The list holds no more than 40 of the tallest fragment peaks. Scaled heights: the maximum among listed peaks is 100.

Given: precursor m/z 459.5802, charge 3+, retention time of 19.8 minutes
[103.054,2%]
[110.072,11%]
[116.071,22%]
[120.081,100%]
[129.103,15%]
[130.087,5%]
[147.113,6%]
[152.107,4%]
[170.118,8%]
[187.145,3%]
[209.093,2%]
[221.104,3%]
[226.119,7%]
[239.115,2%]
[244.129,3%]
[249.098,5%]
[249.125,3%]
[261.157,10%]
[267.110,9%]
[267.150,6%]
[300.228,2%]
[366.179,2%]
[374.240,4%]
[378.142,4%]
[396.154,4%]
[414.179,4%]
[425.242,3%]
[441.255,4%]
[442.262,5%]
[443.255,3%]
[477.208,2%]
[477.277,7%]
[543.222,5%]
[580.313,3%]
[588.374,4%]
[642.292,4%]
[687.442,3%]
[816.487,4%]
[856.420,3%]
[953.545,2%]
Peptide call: FFEHEVK(hib)LNK [high, 90%]
Modified residues: hydroxyisobutyrylation on K7
Theoretical neutral mass: 1375.7136 Da
Precursor mass error: +3.7 ppm
From protein: V-type proton ATPase subunit d 1 (Atp6v0d1, P51863)
Organism: Mus musculus
Observed mass: 1375.719 Da
Order not shown by the fragments: F1-E3
Ions assigned: 110.072 is imm. H | 120.081 is imm. F | 129.103 is y1-H2O | 130.087 is y1-NH3 | 147.113 is y1 | 239.115 is internal EH-CO | 244.129 is y2-NH3 | 249.098 is internal EH-H2O | 261.157 is y2 | 267.110 is internal EH | 267.150 is a2 | 366.179 is internal HEV | 374.240 is y3 | 378.142 is internal EHE-H2O | 396.154 is internal EHE | 414.179 is internal FEH | 477.277 is y7 2+ | 543.222 is internal FEHE | 580.313 is internal HEVK(hib) | 588.374 is y4 | 687.442 is y5 | 816.487 is y6 | 953.545 is y7

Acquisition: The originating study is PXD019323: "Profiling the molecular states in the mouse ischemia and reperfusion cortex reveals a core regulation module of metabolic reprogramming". The sample originates from Mus musculus. enzyme=trypsin. Run on Q Exactive Plus, fragmented with HCD.